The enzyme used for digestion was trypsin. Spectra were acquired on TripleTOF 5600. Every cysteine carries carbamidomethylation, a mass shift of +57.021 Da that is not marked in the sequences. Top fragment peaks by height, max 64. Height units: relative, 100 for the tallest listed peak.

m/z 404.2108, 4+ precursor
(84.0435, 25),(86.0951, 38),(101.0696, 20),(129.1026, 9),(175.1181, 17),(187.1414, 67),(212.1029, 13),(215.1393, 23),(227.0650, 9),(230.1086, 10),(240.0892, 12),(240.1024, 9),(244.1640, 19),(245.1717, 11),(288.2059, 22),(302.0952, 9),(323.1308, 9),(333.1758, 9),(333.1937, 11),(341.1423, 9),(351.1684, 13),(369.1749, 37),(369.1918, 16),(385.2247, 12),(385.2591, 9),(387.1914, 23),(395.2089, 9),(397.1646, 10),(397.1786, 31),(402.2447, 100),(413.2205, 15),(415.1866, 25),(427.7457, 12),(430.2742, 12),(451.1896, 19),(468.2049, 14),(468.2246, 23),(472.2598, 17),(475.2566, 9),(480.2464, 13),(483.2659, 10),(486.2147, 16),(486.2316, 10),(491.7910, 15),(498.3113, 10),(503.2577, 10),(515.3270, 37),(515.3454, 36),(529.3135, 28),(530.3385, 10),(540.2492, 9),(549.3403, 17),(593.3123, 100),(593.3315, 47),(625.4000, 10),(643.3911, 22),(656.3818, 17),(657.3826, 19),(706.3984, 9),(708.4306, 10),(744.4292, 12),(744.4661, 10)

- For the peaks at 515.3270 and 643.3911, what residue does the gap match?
  The gap amounts to 128.0641; the matching residue is glutamine (Q) at residue mass 128.0586.

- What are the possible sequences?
  EDGLAQQQTQLNLR, firm, 99%

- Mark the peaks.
  175.1181 y1, 288.2059 y2, 402.2447 y3, 515.3270 y4, 643.3911 y5, 744.4292 y6, 302.0952 b3, 415.1866 b4, 486.2147 b5, 385.2247 y3-NH3, 498.3113 y4-NH3, 427.7457 y7-H2O 2+, 227.0650 b2-H2O, 397.1786 b4-H2O, 468.2049 b5-H2O, 486.2316 internal-QQQT, 84.0435 imm(E-H2O), 86.0951 imm(L/I), 101.0696 imm(Q)